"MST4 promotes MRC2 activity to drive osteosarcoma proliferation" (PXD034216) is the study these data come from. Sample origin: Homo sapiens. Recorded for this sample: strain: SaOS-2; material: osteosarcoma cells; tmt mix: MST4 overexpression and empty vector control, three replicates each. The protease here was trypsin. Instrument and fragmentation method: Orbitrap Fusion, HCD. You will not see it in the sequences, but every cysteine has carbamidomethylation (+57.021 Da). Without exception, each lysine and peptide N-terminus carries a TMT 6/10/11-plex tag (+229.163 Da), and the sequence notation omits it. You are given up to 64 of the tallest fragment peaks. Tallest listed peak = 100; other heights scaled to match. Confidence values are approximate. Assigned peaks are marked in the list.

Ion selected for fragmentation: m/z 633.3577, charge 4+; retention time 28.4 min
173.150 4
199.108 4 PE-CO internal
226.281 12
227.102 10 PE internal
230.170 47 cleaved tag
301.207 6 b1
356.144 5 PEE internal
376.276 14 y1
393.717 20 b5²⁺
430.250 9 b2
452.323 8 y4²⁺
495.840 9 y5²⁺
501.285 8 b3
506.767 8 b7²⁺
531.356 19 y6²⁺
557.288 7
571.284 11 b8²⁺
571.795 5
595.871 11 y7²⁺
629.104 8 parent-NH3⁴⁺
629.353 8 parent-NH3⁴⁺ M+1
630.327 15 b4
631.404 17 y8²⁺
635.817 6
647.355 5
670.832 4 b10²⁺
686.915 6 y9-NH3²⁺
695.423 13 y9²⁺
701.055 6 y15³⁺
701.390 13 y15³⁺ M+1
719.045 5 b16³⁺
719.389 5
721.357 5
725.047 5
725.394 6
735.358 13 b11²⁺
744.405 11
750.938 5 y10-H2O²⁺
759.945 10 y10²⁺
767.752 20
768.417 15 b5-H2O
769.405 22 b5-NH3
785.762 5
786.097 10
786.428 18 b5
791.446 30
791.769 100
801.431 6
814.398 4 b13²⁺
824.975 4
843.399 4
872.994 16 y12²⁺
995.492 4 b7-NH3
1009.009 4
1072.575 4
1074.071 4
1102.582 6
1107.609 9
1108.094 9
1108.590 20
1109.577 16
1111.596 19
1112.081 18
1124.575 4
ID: AEAERPEEQAEASGLKK - 0.99
Explained intensity: 52% | From protein: A-kinase anchor protein 12 (AKAP12, Q02952) | Taxon: Homo sapiens